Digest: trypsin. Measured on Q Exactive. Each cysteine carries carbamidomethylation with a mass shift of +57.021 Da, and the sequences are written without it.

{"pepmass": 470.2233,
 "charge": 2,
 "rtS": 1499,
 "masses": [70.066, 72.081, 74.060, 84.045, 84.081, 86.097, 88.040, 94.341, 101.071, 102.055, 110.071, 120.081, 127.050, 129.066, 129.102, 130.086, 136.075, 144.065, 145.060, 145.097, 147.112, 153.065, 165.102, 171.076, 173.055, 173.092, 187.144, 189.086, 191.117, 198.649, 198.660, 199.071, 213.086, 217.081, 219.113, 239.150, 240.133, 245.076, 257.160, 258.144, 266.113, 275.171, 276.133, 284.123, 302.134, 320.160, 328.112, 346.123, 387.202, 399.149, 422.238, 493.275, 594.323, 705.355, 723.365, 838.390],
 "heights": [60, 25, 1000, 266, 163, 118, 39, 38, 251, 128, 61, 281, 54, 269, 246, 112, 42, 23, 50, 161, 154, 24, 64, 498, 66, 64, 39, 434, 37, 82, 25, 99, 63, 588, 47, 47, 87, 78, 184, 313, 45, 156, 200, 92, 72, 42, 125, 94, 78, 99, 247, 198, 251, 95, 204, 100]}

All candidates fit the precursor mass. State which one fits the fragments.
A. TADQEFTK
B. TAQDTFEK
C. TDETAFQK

The answer is C, TDETAFQK.

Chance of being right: 0.99
Labelled peaks:
  74.060 a1
  84.045 immonium E-18
  84.081 immonium K-17
  88.040 immonium D
  101.071 immonium Q
  102.055 immonium E
  120.081 immonium F
  129.102 y1-18
  130.086 y1-17
  145.097 TA-28 internal
  147.112 y1
  173.092 TA internal
  189.086 a2
  191.117 AF-28 internal
  199.071 b2-18
  217.081 b2
  219.113 AF internal
  245.076 DE internal
  257.160 y2-18
  258.144 y2-17
  275.171 y2
  276.133 FQ internal
  284.123 ETA-18 internal
  302.134 ETA internal
  320.160 TAF internal
  328.112 b3-18
  346.123 b3
  422.238 y3
  493.275 y4
  594.323 y5
  705.355 y6-18
  723.365 y6
  838.390 y7